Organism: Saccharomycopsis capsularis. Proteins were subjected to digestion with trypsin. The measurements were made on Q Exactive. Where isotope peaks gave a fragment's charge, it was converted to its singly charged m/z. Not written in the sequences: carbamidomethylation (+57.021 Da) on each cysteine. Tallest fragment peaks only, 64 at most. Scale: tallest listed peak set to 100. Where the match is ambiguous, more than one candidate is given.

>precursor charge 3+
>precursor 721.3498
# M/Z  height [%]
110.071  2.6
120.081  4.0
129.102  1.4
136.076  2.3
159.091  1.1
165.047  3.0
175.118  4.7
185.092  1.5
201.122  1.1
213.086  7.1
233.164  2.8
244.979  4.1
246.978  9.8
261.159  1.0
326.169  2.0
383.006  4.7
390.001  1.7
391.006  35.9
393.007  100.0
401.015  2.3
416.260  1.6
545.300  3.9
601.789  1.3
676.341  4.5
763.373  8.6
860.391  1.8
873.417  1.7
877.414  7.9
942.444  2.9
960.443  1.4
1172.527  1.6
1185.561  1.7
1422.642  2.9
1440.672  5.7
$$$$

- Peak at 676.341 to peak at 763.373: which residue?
  The two peaks differ by 87.032; this matches serine (S), residue mass 87.032.

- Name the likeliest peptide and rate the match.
    IFTM[Oxidation]HGGLSPDLNSMEQIR (secure)

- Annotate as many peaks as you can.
  175.12 y1 | 416.26 y3 | 545.30 y4 | 676.34 y5 | 763.37 y6 | 877.41 y7 | 601.79 y10++ | 261.16 b2 | 873.42 b8 | 960.44 b9 | 1172.53 b11 | 860.39 y7-NH3 | 1185.56 y10-NH3 | 942.44 b9-H2O | 233.16 a2 | 326.17 int. PDL | 110.07 Imm-H | 120.08 Imm-F

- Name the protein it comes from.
  Serine/threonine-protein phosphatase (DASC09_003850, A0AAV5QF20, Saccharomycopsis crataegensis), residues 169 to 187.

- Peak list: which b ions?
  b2, b8, b9 and b11.

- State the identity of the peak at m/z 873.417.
  m/z 873.417, ion b8, the first 8 residues (IFTMHGGL), charge 1+.

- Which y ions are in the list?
  y1, y3, y4, y5, y6, y7 and y10.